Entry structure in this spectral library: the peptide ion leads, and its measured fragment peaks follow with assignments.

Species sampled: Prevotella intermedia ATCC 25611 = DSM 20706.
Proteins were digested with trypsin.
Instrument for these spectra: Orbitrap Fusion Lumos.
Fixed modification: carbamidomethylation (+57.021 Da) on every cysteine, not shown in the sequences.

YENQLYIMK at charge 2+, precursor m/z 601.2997
86.10: 3 (Imm-L/I)
102.05: 2 (Imm-E)
104.05: 2 (Imm-M)
129.10: 8 (y_1-H2O)
130.09: 6 (y_1-NH3)
132.08: 2
136.08: 100 (Imm-Y)
147.04: 3
147.11: 14 (y_1)
202.09: 6
226.08: 4 (int(EN-H2O))
242.15: 2 (int(QL))
243.11: 12 (int(NQ))
244.09: 2 (int(EN))
247.11: 2
249.16: 5 (int(LY-CO))
260.14: 3 (y_2-H2O)
265.12: 60 (a_2)
274.19: 3
277.16: 8 (int(LY))
278.15: 24 (y_2)
293.11: 24 (b_2)
339.17: 2
354.14: 4 (int(ENQ-H2O))
356.19: 14 (int(NQL))
372.15: 3 (int(ENQ))
390.24: 3 (int(LYI))
391.24: 14 (y_3)
405.21: 2 (int(QLY))
407.16: 4 (b_3)
424.18: 3
437.73: 2
438.22: 2
450.20: 1
467.23: 4
468.21: 1
485.24: 2 (int(ENQL))
491.26: 1
501.27: 2
502.23: 4
519.26: 11 (int(NQLY))
535.22: 4 (b_4)
554.30: 23 (y_4)
603.28: 3
614.25: 2
615.31: 2
630.29: 3 (b_5-H2O)
631.27: 4 (b_5-NH3)
632.34: 4
648.30: 5 (b_5)
667.39: 14 (y_5)
778.42: 4 (y_6-NH3)
794.34: 1 (b_6-NH3)
795.44: 8 (y_6)
811.36: 2 (b_6)
892.46: 6 (y_7-NH3)
903.43: 2
909.49: 40 (y_7)
920.46: 2
972.55: 2
1020.52: 4 (y_8-H2O)
1021.51: 5 (y_8-NH3)
1038.53: 15 (y_8)
1049.50: 4
Confidence in the match: 99%

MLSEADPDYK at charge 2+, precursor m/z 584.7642
84.08: 4 (Imm-K-NH3)
86.10: 8 (Imm-L/I)
102.05: 4 (Imm-E)
104.05: 16 (Imm-M)
129.10: 13 (y_1-H2O)
130.09: 2 (y_1-NH3)
136.08: 3 (Imm-Y)
141.10: 2
147.11: 6 (y_1)
171.11: 2
172.11: 2
172.12: 22
173.13: 4 (int(LS-CO))
175.12: 2
178.24: 2
187.11: 2
189.09: 4 (int(SE-CO))
197.13: 2
201.12: 3 (int(LS))
213.09: 4 (int(DP))
215.14: 3
217.08: 7 (int(SE))
217.14: 100 (a_2)
245.13: 19 (b_2)
288.12: 3 (int(SEA))
310.18: 26 (y_2)
312.16: 2
314.15: 3 (b_3-H2O)
328.11: 2 (int(DPD))
332.16: 4 (b_3)
340.15: 2
354.21: 3
358.16: 2
376.15: 5 (int(PDY))
385.13: 2
403.15: 5 (int(SEAD))
443.20: 2 (b_4-H2O)
463.77: 4
465.34: 1
466.28: 4
486.24: 2
504.25: 2 (y_4-H2O)
508.29: 2
521.19: 2
522.26: 66 (y_4)
561.30: 3
566.29: 2
615.23: 3
637.28: 5 (y_5)
680.32: 3
708.32: 16 (y_6)
726.33: 1
778.29: 6
819.35: 3 (y_7-H2O)
837.36: 8 (y_7)
855.37: 5
906.39: 2 (y_8-H2O)
924.39: 67 (y_8)
926.54: 3
934.38: 2
1024.54: 2
1037.48: 12 (y_9)
1121.60: 2
1122.58: 2
Confidence in the match: 99%

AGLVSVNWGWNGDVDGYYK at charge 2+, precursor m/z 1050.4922
129.10: 8 (y_1-H2O)
136.08: 15 (Imm-Y)
147.11: 12 (y_1)
159.09: 10 (Imm-W)
159.11: 6 (int(VS-CO))
187.11: 13 (int(VS))
197.13: 8
212.10: 6
240.13: 6
242.15: 78 (b_3)
268.17: 6
273.13: 7 (int(NW-CO))
288.20: 7
296.20: 10
297.16: 41
301.13: 14 (int(NW))
301.15: 10 (int(SVN))
310.18: 33 (y_2)
311.17: 24
313.22: 25 (a_4)
329.18: 11
336.12: 6 (int(DGY))
341.22: 16 (b_4)
358.15: 6 (int(NWG))
375.17: 7
382.25: 11
400.26: 9 (a_5)
407.23: 6
410.24: 51 (b_5-H2O)
428.25: 12 (b_5)
473.24: 9 (y_3)
509.31: 10 (b_6-H2O)
524.28: 6
530.26: 63 (y_4)
570.30: 6
628.27: 6
645.29: 46 (y_5)
717.39: 23
741.36: 9
744.36: 39 (y_6)
758.38: 13
781.39: 25
827.44: 7 (b_8)
831.44: 8
859.38: 10 (y_7)
895.44: 8
905.42: 5
916.41: 41 (y_8)
930.38: 7
987.53: 100
1013.42: 11 (y_9-NH3)
1013.55: 7
1026.56: 7
1030.45: 48 (y_9)
1216.53: 28 (y_10)
1255.53: 6 (y_11-H2O)
1256.53: 9 (y_11-NH3)
1273.55: 89 (y_11)
1442.61: 5 (y_12-NH3)
1459.63: 38 (y_12)
1556.64: 10 (y_13-NH3)
1573.67: 34 (y_13)
1672.73: 8 (y_14)
1759.77: 19 (y_15)
Confidence in the match: 99%

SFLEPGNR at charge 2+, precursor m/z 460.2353
84.08: 9
86.10: 32 (Imm-L/I)
87.06: 5 (Imm-N)
88.04: 5
88.98: 3
110.07: 7
111.34: 3
113.34: 2
120.08: 21 (Imm-F)
128.11: 3
128.30: 3
129.10: 34
130.09: 6
144.08: 6 (int(GN-CO))
147.11: 8
162.09: 4
172.07: 18 (int(GN))
173.13: 5
175.12: 14 (y_1)
178.25: 9
205.10: 3
207.11: 100 (a_2)
209.09: 4
212.10: 3
215.14: 9 (int(LE-CO))
222.12: 7 (y_4(2+))
223.16: 4
224.94: 3
226.12: 6
233.17: 3
235.11: 44 (b_2)
243.13: 9 (int(LE))
245.13: 2
246.18: 6
254.11: 3
269.12: 4 (int(PGN))
271.14: 5
275.17: 3
280.38: 2
308.61: 3
317.22: 5
348.19: 11 (b_3)
369.37: 3
402.20: 3
426.21: 9 (y_4-NH3)
427.77: 3
443.24: 100 (y_4)
474.30: 10
475.31: 11
535.29: 5
554.27: 11 (y_5-H2O)
572.28: 23 (y_5)
590.33: 4
626.44: 3
636.37: 3
646.35: 12
647.35: 31
668.44: 3
677.32: 4
679.34: 7
685.36: 47 (y_6)
713.00: 3
746.42: 4
813.43: 9
Confidence in the match: 98%

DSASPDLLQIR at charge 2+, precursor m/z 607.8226
86.10: 6 (Imm-L/I)
129.10: 2
130.05: 1
131.08: 2 (int(SA-CO))
143.12: 5
157.06: 1
157.10: 1 (int(SP-CO))
159.08: 6 (int(SA))
171.11: 2
173.13: 25
175.07: 10 (a_2)
175.12: 9 (y_1)
185.06: 20 (b_2-H2O)
185.09: 3 (int(SP))
201.12: 9
203.07: 15 (b_2)
211.07: 2
213.09: 6 (int(PD))
228.10: 4
228.13: 1
244.09: 2
246.11: 3 (a_3)
256.09: 41 (b_3-H2O)
258.15: 11
274.10: 17 (b_3)
288.20: 5 (y_2)
298.10: 2
300.12: 3 (int(SPD))
303.18: 5
315.13: 2
316.11: 3
325.11: 2
326.17: 4 (int(PDL))
333.14: 3 (a_4)
343.13: 6 (b_4-H2O)
343.23: 4
361.14: 11 (b_4)
399.23: 1 (y_3-NH3)
416.26: 15 (y_3)
427.76: 28 (y_7(2+))
439.26: 1 (int(PDLL))
462.27: 1 (y_8-H2O(2+))
471.27: 4 (y_8(2+))
497.79: 3 (y_9-H2O(2+))
529.35: 19 (y_4)
567.31: 2 (int(PDLLQ))
598.82: 2 (p-H2O(2+))
599.33: 2
616.38: 4
642.43: 28 (y_5)
680.40: 1 (int(PDLLQI))
730.42: 9
757.46: 17 (y_6)
774.41: 1
828.42: 2
837.48: 2 (y_7-NH3)
845.45: 27
854.51: 100 (y_7)
941.54: 26 (y_8)
958.53: 3
994.57: 1 (y_9-H2O)
998.53: 1
1012.58: 8 (y_9)
1015.55: 25
Confidence in the match: 99%

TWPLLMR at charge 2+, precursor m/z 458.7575
84.04: 2
85.04: 2
86.10: 2 (Imm-L/I)
101.07: 2
129.07: 19
130.07: 2
132.08: 14
136.08: 1
159.09: 3 (Imm-W)
170.06: 6
175.12: 7 (y_1)
183.15: 8 (int(PL-CO))
187.09: 16
211.14: 7 (int(PL))
216.11: 1
242.13: 1
243.11: 2
245.13: 1 (int(LM))
260.14: 45 (a_2)
270.12: 1 (b_2-H2O)
283.14: 2
288.13: 15 (b_2)
306.16: 2 (y_2)
315.19: 12 (y_5(2+))
324.23: 5 (int(PLL))
394.18: 5
402.22: 2 (y_3-NH3)
419.24: 13 (y_3)
532.33: 11 (y_4)
611.37: 1
612.36: 5 (y_5-NH3)
629.38: 100 (y_5)
663.32: 1
701.30: 1
Confidence in the match: 99%